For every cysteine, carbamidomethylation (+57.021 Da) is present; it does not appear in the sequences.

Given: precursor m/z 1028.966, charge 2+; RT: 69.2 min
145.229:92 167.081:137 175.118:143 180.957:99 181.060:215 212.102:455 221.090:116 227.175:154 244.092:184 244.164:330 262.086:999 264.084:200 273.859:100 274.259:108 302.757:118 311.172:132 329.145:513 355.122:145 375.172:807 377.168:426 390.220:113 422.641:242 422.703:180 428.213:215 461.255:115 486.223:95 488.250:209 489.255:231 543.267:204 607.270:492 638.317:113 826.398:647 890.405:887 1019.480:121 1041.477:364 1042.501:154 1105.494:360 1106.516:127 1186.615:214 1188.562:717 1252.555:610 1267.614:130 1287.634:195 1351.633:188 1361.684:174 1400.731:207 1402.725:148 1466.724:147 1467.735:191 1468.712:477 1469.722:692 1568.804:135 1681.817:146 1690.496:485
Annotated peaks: y1+ 175.12; b3+ 244.09; b4-H2O+ 355.12; y5+ 607.27; y7-CH4SO+ 826.40; y7+ 890.41; y9+ 1105.49; y10-CH4SO+ 1188.56; y10+ 1252.56; y11-CH4SO+ 1287.63; y11+ 1351.63
Interpretation: GEGEGYLVFSQPWPGM(ox)MR
Confidence: 45%
Other candidates: GEGEGYLVFSQPWPGMM(ox)R (45%)
Source protein: Acetyl-coenzyme A synthetase (AcCoAS, Q9VP61) | Protein's organism: Drosophila melanogaster

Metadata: Organism(s): Drosophila melanogaster. The sample: material: flight muscle. Digestion protease: trypsin. Precursors were fragmented using HCD; instrument: Q Exactive HF.